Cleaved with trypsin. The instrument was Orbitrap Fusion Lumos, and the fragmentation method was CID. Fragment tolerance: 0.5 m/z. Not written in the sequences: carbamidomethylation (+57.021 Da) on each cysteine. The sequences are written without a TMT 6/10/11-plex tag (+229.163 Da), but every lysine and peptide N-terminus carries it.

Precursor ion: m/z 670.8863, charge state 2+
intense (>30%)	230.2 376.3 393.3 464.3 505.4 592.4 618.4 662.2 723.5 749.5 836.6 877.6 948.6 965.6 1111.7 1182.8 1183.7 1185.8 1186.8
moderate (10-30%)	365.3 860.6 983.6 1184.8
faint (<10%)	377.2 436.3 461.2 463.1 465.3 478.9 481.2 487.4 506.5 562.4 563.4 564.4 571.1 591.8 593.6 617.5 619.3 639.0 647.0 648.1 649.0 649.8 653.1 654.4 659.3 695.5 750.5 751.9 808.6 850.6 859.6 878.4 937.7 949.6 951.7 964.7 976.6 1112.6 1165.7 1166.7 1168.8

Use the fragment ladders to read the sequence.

Precursor at m/z 670.8863 and 2+, hence neutral mass 1339.758 Da.

y series, C-terminal end first, starting from the mass of water plus a proton (19.018):
y1 376.3: +357.3 = K(+229.16)
y2 505.4: +129.1 = E
y3 618.4: +113.0 = L/I
y4 749.5: +131.1 = M
y5 877.6: +128.1 = Q
y6 948.6: +71.0 = A
Step from the final y ion to the whole peptide (MH+): 392.2 = Y with the terminal +229.16

The b-ion series, read from the N-terminus, with a start of 1.007 (one proton):
b1 393.3: +392.3 = Y with the terminal +229.16
b2 464.3: +71.0 = A
b3 592.4: +128.1 = Q
b4 723.5: +131.1 = M
b5 836.6: +113.1 = L/I
b6 965.6: +129.0 = E
From the end of the b ladder to the whole peptide (MH+, less water): 357.2 = K(+229.16)

The matching sequence is YAQMLEK, which has a calculated mass of 1339.758 Da. The masses do not tell L from I, so that choice is not read from the ladders.

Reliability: secure, 99%
Explained peaks: 365.3 (a1); 376.3 (y1); 377.2 (y1 isotope); 393.3 (b1); 436.3 (a2); 464.3 (b2); 465.3 (b2 isotope); 487.4 (y2-H2O); 505.4 (y2); 506.5 (y2 isotope); 564.4 (a3); 592.4 (b3); 593.6 (b3 isotope); 618.4 (y3); 619.3 (y3 isotope); 662.2 (p-H2O 2+); 695.5 (a4); 723.5 (b4); 749.5 (y4); 750.5 (y4 isotope); 808.6 (a5); 836.6 (b5); 859.6 (y5-H2O); 860.6 (y5-NH3); 877.6 (y5); 878.4 (y5 isotope); 937.7 (a6); 948.6 (y6); 949.6 (y6 isotope); 965.6 (b6)